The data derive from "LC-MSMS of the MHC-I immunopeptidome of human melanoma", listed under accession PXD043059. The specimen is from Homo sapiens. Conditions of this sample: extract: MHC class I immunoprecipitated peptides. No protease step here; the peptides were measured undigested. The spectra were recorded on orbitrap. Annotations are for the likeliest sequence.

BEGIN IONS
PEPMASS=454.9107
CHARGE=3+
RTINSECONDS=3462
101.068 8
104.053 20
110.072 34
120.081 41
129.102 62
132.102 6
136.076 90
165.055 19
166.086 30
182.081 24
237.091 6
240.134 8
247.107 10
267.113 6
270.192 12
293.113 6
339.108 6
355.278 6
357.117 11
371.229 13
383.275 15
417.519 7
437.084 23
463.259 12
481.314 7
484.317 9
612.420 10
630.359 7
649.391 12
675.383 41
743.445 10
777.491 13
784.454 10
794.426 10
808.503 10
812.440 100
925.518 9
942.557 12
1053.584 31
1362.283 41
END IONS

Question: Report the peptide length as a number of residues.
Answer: 10 amino acid residues.

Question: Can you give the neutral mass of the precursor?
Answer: That works out to 1361.710 Da: (m/z − 1.00728) × 3.

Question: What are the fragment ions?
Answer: y1 at 182.081 | b2 at 270.192 | b3 at 383.275 | b5 at 675.383 | b6 at 812.440 | b7 at 925.518 | b7++ at 463.259 | b8 at 1053.584 | y2-NH3 at 293.113 | b6-H2O at 794.426 | a3 at 355.278 | immonium H at 110.072 | immonium Y at 136.076

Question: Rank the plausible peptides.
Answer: RLIYEHLQQY [99%]

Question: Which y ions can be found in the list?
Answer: y1.

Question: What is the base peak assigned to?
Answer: The ion at m/z 812.440 is b6, corresponding to the first 6 residues (RLIYEH), charge 1+.

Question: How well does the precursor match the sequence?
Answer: With a calculated m/z of 454.9103, the error comes to +0.8 ppm.